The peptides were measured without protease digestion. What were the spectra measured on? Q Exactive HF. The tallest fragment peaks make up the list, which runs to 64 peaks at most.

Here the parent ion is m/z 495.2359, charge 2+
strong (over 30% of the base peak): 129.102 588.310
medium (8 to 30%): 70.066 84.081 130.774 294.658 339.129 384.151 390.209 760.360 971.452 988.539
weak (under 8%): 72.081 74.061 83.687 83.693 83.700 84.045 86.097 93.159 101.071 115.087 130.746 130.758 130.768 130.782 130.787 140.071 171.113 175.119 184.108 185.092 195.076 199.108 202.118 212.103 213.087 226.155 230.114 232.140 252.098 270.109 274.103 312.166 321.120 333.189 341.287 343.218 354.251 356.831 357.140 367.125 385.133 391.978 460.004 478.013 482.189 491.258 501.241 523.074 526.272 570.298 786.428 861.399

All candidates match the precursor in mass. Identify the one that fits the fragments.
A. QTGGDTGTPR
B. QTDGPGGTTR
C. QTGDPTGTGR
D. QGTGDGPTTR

The answer is C, QTGDPTGTGR.

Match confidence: confident, 99%
Assignments: 70.066: immonium P; 74.061: immonium T; 84.045: immonium Q-NH3; 101.071: a(1); 171.113: int PT-CO; 175.119: y(1); 199.108: int PT; 202.118: a(2); 212.103: b(2)-H2O; 213.087: b(2)-NH3; 230.114: b(2); 232.140: y(2); 270.109: b(3)-NH3; 274.103: int TGD; 294.658: y(6)^2; 333.189: y(3); 384.151: b(4)-H2O; 385.133: b(4)-NH3; 390.209: y(4); 482.189: b(5)-NH3; 491.258: y(5); 570.298: y(6)-H2O; 588.310: y(6); 760.360: y(8); 861.399: y(9)